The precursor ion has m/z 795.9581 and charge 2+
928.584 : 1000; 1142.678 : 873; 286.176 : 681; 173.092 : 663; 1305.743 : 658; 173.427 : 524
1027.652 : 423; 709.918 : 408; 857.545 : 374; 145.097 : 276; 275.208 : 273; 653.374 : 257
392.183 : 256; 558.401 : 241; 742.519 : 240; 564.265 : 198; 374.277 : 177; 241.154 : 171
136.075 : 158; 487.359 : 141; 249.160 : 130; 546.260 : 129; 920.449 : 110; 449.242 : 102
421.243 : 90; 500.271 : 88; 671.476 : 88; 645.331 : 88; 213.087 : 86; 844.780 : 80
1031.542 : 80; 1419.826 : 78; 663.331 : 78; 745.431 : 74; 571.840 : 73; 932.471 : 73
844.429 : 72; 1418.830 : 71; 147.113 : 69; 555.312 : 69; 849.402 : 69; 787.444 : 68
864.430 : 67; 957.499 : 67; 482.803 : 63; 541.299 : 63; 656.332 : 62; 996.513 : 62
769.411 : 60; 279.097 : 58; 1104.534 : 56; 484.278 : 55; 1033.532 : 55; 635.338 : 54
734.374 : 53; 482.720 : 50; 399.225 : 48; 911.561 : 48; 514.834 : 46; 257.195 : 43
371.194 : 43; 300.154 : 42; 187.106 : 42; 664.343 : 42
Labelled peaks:
136.08: immonium Y
145.10: a2
147.11: y1
173.09: b2
257.20: y2-H2O
275.21: y2
279.10: int(YD)
286.18: b3
300.15: int(DAI)
371.19: int(ADAI)
374.28: y3
392.18: int(LYD)
421.24: a4
449.24: b4
487.36: y4
546.26: b5-H2O
558.40: y5
564.27: b5
571.84: y11++
635.34: a6
645.33: b6-H2O
653.37: y12++
663.33: b6
671.48: y6
709.92: y13++
734.37: b7
742.52: y7
745.43: y14++
787.44: p-NH3++
849.40: b8
857.55: y8
911.56: y9-NH3
920.45: b9
928.58: y9
1027.65: y10
1033.53: b10
1142.68: y11
1305.74: y12
1418.83: y13
1419.83: y13 13C
First choice: TALYDVADAIALVKK
Estimated confidence: secure, 99%
Other possibilities: none in contention
PTMs: none; Formula: C73H123N17O22; Theoretical neutral mass: 1589.9029 Da; Mass error: -0.8 ppm; Explained intensity: 80%; Bond coverage: 14 of 14; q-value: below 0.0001; Precursor neutral mass: 1589.902 Da; Order not shown by the fragments: none

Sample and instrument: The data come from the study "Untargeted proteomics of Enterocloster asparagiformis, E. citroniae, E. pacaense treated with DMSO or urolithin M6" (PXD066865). Recorded for this sample: material: cell lysate; treatment: vehicle (DMSO); time: 4 h. Enzymatic digestion was performed using trypsin. The measurements were made on Orbitrap Fusion.